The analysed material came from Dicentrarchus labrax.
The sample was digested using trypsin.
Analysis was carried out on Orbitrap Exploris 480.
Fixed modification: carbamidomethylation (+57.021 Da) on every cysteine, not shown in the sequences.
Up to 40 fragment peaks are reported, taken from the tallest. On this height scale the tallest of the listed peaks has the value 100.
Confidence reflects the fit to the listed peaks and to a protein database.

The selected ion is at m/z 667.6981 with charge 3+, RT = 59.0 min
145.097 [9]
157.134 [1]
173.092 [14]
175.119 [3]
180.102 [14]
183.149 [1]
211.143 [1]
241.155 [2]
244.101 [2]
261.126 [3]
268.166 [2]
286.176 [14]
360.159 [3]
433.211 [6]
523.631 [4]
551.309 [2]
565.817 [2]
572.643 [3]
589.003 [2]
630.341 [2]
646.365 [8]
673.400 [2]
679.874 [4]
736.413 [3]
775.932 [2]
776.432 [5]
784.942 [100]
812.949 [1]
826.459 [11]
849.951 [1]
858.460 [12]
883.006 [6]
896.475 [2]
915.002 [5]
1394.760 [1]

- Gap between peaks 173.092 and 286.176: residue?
  The gap comes to 113.084. The residue that fits is leucine or isoleucine (L/I), residue mass 113.084.

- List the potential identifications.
  TALM[+15.9949]PIVESVRDKLQER
Match confidence: 0.99

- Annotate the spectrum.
  784.942	y13++
286.176	b3+
173.092	b2+
858.460	y14++
826.459	y14-CH4SO++
145.097	a2+
646.365	p-CH4SO+++
883.006	y15-CH4SO++
433.211	b4+
776.432	b14-H2O++
915.002	y15++
679.874	y11++
175.119	y1+
261.126	internal LM[+15.9949]
736.413	y12++
572.643	y14+++
673.400	y5+
268.166	b3-H2O+
565.817	y9++
630.341	y10++
775.932	y13-H2O++
183.149	internal PI-CO
849.951	y14-NH3++
211.143	internal PI